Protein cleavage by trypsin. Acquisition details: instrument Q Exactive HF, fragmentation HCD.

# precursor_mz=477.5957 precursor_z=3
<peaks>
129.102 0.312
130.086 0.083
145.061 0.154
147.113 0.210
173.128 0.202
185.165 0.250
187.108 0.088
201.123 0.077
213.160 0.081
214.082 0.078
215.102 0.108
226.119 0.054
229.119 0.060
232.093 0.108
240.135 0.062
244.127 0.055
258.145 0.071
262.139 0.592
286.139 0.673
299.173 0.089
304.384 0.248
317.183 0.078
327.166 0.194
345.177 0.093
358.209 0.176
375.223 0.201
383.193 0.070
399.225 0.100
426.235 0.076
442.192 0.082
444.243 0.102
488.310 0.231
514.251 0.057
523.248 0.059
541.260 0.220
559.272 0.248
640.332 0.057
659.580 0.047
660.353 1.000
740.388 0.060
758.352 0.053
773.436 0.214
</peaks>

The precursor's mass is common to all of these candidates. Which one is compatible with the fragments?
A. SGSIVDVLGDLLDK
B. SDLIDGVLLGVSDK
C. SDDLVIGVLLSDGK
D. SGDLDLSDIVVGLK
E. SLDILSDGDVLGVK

A fits best.

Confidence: firm
Interpreted peaks: 129.102 -> y1-H2O; 130.086 -> y1-NH3; 145.061 -> b2; 147.113 -> y1; 173.128 -> int. SI-CO; 185.165 -> int. IV-CO; 187.108 -> int. VD-CO; 201.123 -> int. SI; 213.160 -> int. IV; 214.082 -> b3-H2O; 215.102 -> int. VD; 229.119 -> int. DL; 232.093 -> b3; 240.135 -> int. GSI-H2O; 244.127 -> y2-H2O; 258.145 -> int. GSI; 262.139 -> y2; 286.139 -> int. LGD; 317.183 -> a4; 327.166 -> b4-H2O; 345.177 -> b4; 375.223 -> y3; 399.225 -> int. LGDL; 426.235 -> b5-H2O; 444.243 -> b5; 488.310 -> y4; 541.260 -> b6-H2O; 559.272 -> b6; 640.332 -> b7-H2O; 660.353 -> y6; 773.436 -> y7